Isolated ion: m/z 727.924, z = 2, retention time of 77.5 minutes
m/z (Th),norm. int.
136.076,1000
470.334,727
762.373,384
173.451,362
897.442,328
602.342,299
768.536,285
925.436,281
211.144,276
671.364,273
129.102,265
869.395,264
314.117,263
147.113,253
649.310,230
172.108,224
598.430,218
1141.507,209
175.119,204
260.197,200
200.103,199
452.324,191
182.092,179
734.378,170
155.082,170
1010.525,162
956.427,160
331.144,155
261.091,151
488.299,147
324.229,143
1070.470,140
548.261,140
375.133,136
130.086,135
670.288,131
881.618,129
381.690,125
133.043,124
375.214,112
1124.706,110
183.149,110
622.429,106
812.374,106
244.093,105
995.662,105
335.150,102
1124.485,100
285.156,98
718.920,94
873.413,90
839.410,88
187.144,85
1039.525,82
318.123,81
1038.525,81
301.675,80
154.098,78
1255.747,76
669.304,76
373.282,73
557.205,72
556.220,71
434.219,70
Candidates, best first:
1. QAMENLGIKPLIK (near certain)
Calculated mass: 1453.8327 Da; Explained intensity: 40%; Bonds covered: 10 of 12; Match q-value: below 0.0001; Protein match: Peptidase T (pepT, P58794); Organism: Fusobacterium nucleatum; Precursor neutral mass: 1453.833 Da; Residues the ladder does not order: Q1-A2, G7-I8
Assigned peaks: 147.113 is y1, 260.197 is y2, 373.282 is y3, 470.334 is y4, 598.430 is y5, 768.536 is y7, 881.618 is y8, 995.662 is y9, 1124.706 is y10, 1255.747 is y11, 200.103 is b2, 331.144 is b3, 129.102 is y1-H2O, 130.086 is y1-NH3, 452.324 is y4-H2O, 182.092 is b2-H2O, 314.117 is b3-NH3, 556.220 is b5-H2O, 557.205 is b5-NH3, 669.304 is b6-H2O, 670.288 is b6-NH3, 839.410 is b8-H2O, 172.108 is a2, 718.920 is precursor-H2O^2, 285.156 is int NLG, 324.229 is int PLI, 375.133 is int MEN

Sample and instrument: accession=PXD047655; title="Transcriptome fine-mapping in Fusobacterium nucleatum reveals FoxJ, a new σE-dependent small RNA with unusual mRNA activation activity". The origin of the sample is Fusobacterium nucleatum subsp. nucleatum ATCC 23726. Recorded for this sample: strain: ATCC 23726; material: cells; genome: NZ_CP028109.1. Digestion protease: trypsin. Recorded with HCD fragmentation (instrument: Orbitrap Fusion).